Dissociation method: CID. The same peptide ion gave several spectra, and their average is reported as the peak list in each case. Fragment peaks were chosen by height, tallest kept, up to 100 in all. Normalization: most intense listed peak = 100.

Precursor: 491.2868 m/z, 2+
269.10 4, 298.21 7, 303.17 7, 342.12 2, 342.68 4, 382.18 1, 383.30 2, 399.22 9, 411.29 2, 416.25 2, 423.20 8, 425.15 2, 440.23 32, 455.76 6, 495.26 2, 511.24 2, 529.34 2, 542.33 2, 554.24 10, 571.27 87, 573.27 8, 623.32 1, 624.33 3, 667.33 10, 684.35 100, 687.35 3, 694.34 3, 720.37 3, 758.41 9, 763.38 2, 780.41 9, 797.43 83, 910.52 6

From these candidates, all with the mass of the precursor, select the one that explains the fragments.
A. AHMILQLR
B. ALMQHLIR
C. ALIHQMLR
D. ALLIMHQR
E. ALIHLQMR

D fits best.

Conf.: high
Ion assignments: 303.17 -> y2; 440.23 -> y3; 571.27 -> y4; 684.35 -> y5; 342.68 -> y5(2+); 797.43 -> y6; 399.22 -> y6(2+); 910.52 -> y7; 455.76 -> y7(2+); 298.21 -> b3; 411.29 -> b4; 542.33 -> b5; 423.20 -> y3-NH3; 554.24 -> y4-NH3; 667.33 -> y5-NH3; 780.41 -> y6-NH3; 383.30 -> a4; 269.10 -> int. MH; 382.18 -> int. IMH; 495.26 -> int. LIMH